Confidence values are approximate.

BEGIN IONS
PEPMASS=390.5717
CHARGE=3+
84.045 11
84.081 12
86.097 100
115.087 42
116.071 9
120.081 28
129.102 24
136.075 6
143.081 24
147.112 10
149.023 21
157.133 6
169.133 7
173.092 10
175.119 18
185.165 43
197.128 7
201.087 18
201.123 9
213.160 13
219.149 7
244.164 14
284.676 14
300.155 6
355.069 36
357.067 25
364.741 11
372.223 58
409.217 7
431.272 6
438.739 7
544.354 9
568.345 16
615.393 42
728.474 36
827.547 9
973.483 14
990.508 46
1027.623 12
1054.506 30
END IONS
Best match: AAAEVLALQKR
P(correct): 99%
Competing matches: none
Modified residues: none | Elemental formula: C51H92N16O15 | Calculated monoisotopic mass: 1168.6928 Da | Error: +0.4 ppm | Matched intensity: 41% | Bond coverage: 7 of 10 | Stretches of unproven order: A3-E4, Q9-K10
Labelled peaks:
E-H2O immonium	84.045
K-NH3 immonium	84.081
L/I immonium	86.097
a2+	115.087
b2+	143.081
y1+	175.119
int. AEV	300.155
y6++	364.741
y3+	431.272
y4+	544.354
y5+	615.393
y6+	728.474
y7+	827.547
y9+	1027.623

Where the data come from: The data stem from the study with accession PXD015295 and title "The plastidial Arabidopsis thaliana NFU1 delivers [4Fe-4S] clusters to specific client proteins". Species of origin: Arabidopsis thaliana. Sample details: material: seedlings; time: 14 days; extract: anti-GFP co-immunoprecipitate. The digest was prepared with trypsin. MS used: Q Exactive. Multiply charged fragments may be listed at their singly charged m/z, since the data were charge-deconvoluted.